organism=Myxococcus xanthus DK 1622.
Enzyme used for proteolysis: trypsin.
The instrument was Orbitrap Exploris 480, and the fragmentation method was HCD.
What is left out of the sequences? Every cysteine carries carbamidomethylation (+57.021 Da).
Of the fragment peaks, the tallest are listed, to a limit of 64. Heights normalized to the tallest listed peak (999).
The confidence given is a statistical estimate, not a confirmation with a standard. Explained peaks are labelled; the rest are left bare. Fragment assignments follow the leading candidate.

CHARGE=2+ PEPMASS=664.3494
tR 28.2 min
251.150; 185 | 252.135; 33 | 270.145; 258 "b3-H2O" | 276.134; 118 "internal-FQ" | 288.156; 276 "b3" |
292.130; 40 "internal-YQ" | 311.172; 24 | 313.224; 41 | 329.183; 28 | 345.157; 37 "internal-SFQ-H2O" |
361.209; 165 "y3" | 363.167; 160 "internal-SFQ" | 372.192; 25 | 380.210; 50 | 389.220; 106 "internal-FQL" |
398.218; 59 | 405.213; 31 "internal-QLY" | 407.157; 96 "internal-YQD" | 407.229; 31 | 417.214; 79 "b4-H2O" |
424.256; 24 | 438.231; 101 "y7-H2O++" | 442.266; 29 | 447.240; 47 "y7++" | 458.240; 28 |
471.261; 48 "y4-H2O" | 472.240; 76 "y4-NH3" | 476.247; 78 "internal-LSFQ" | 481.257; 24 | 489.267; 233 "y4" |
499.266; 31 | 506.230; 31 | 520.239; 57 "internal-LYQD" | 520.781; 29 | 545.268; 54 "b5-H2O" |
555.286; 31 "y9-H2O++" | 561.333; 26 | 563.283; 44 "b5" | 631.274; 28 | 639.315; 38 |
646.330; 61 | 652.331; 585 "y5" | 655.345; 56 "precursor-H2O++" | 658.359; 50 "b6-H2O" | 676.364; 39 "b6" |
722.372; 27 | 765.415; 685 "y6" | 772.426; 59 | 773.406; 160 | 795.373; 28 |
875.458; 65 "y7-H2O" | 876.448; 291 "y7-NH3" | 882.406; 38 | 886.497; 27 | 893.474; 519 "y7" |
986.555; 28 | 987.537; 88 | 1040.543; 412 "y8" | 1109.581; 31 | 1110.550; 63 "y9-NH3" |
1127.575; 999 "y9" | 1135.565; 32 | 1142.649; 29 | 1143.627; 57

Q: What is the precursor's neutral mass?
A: 1326.684 Da, from (m/z − 1.00728) × 2.

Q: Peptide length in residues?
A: It contains 11 residues.

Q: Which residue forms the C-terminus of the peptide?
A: Lysine (K).

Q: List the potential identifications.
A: SLSFQLYQDVK
Estimated confidence: 99%